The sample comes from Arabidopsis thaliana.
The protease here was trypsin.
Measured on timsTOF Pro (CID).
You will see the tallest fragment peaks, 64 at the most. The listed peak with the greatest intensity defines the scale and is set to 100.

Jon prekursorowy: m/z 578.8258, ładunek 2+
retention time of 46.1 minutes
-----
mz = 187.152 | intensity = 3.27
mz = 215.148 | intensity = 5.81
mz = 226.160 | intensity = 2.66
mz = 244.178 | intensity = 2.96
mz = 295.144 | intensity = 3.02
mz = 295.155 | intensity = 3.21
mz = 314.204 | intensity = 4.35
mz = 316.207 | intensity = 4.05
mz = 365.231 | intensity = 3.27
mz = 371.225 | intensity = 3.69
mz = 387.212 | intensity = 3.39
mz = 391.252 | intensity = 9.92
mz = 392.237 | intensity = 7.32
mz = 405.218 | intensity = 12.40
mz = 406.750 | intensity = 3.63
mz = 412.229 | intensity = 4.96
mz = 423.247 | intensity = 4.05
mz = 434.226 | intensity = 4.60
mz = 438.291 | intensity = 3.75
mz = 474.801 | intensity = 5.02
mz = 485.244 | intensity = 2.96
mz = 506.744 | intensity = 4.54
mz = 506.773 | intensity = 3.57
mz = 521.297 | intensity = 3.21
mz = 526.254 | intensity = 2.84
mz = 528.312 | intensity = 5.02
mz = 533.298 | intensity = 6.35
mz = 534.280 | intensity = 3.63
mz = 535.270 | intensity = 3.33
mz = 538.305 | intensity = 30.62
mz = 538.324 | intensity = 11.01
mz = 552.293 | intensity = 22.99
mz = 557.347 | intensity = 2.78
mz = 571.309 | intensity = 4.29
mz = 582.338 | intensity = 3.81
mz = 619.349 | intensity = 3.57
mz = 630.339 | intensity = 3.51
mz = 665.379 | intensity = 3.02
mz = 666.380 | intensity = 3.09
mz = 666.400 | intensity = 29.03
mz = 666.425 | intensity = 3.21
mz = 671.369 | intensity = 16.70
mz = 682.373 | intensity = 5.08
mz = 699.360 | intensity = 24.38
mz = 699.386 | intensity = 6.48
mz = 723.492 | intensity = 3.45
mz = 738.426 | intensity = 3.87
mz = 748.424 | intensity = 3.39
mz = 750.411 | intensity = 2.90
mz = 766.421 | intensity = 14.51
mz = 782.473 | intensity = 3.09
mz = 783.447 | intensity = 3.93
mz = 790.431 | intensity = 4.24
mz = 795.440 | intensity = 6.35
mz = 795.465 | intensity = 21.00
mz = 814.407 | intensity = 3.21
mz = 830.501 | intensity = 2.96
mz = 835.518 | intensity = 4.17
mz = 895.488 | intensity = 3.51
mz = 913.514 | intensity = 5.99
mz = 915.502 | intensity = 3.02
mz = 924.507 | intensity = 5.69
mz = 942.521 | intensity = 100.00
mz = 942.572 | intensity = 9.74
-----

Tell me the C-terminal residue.
The residue is lysine (K).

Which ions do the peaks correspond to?
538.305 y4 | 666.400 y5 +K | 795.440 y6 +E | 942.521 y7 +F | 528.312 y8²⁺ +I | 619.349 b5 | 766.421 b6 +F | 924.507 y7-H2O | 895.488 b7-H2O | 738.426 a6 | 405.218 internal FEK

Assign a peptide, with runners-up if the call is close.
1. TIFEKFFPK, 0.99

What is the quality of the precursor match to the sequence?
With a calculated m/z of 578.8237, the error comes to +3.6 ppm.